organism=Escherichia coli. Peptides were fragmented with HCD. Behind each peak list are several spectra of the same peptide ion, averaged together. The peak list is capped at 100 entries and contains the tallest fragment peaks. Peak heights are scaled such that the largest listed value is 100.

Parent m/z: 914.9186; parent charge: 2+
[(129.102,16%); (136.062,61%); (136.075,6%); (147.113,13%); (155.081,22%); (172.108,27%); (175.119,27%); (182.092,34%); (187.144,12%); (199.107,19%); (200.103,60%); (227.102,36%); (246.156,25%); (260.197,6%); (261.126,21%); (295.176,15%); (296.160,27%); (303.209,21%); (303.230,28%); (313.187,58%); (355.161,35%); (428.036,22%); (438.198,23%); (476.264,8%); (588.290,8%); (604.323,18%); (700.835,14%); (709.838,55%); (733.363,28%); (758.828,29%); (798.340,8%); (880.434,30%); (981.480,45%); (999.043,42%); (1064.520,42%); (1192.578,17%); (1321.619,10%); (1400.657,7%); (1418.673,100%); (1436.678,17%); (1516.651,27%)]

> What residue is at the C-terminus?
Arginine, written R.

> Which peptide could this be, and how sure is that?
QAIPEQT[Phospho]TFEQMVAR
How sure: probable, 95%
Alternatives: QAIPEQTT[Phospho]FEQMVAR (unlikely, 5%)
The site of the modification is ambiguous.

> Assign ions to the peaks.
1418.673 y12-H3PO4
200.103 b2
313.187 b3
709.838 y12-H3PO4++
981.480 y8
1064.520 y9-H3PO4
227.102 internal-PE
355.161 internal-PEQ
182.092 b2-H2O
880.434 y7
758.828 y12++
733.363 y6
172.108 a2
1516.651 y12
296.160 b3-NH3
175.119 y1
246.156 y2
199.107 internal-PE-CO
604.323 y5
1192.578 y10-H3PO4
295.176 b3-H2O
1321.619 y11-H3PO4
476.264 y4

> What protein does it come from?
Isochorismate synthase EntC (entC, P0AEJ2), residues 121 to 135.

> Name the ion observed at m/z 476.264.
mz=476.264; ion=y4; description=the last 4 residues (MVAR), charge 1+